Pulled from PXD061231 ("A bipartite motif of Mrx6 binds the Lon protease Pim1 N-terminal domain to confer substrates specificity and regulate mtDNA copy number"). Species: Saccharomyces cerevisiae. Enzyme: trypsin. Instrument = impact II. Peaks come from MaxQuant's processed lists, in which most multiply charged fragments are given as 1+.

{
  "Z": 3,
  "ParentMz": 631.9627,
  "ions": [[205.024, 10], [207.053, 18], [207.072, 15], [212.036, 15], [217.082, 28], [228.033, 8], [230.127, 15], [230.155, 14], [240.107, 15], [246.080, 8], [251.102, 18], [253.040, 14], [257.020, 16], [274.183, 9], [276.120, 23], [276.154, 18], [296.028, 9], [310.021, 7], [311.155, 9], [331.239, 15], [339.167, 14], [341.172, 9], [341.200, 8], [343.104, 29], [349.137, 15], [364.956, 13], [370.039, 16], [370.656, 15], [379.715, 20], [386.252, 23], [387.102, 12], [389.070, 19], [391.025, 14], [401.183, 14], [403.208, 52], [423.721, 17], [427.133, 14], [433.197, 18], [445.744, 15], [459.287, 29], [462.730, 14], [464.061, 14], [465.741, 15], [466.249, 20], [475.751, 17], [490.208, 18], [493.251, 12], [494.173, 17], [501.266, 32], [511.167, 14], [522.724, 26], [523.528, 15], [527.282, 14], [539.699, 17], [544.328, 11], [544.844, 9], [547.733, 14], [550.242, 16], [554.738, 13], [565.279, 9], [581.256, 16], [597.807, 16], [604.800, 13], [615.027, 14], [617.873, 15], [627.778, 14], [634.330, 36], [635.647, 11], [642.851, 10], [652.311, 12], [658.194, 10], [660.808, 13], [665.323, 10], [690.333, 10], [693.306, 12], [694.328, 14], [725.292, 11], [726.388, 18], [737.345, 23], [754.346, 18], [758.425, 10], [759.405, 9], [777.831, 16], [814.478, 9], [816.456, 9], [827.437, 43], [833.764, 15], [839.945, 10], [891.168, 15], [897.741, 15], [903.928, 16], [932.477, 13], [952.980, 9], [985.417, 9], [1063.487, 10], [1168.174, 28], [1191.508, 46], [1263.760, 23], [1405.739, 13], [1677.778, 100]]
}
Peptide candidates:
1) SEGLNGTHSSSSVFTNNR [very likely]
Modifications: none; Monoisotopic mass: 1892.8613 Da; Backbone bonds with an ion: 5 of 17; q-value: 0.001; Protein: Oxysterol-binding protein homolog 3 (OSH3, P38713); Measured neutral mass: 1892.866 Da; Order not fixed by the main ion series: G3-L4, N5-S10, S11-T15, N16-R18
Peaks accounted for: 403.208 y3, 462.730 y8++, 754.346 y14++, 1677.778 y16, 903.928 y17++, 217.082 b2, 433.197 b9-H2O++, 737.345 b15-H2O++